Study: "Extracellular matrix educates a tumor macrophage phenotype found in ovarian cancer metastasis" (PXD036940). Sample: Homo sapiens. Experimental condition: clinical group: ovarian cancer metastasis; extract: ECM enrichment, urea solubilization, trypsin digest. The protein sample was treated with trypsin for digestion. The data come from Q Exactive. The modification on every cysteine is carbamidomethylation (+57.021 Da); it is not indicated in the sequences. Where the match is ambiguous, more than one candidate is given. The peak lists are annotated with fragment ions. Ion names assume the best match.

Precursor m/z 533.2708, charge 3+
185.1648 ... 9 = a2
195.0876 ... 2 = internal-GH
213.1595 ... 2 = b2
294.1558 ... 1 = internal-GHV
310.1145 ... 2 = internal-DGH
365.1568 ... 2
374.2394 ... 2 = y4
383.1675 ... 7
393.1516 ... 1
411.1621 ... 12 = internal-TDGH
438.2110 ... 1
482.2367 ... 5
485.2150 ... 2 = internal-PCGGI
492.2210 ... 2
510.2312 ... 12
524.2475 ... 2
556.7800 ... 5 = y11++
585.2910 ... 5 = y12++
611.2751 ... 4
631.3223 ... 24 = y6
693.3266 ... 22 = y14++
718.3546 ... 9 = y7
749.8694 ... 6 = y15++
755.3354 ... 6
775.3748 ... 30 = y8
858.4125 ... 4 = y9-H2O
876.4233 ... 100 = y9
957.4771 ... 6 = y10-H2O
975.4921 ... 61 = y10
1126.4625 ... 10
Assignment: VITDGHVTGSPCGGIK
Certainty: 0.99
Modified residues: only the fixed ones; Chemical formula: C67H112N20O23S; Theoretical neutral mass: 1596.7930 Da; Mass error: -1.5 ppm; Matched intensity: 85%; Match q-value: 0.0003; Protein match: Collagen alpha-2(VI) chain (COL6A2, P12110); Measured neutral mass: 1596.791 Da; Peptide ends: one end was not made by the enzyme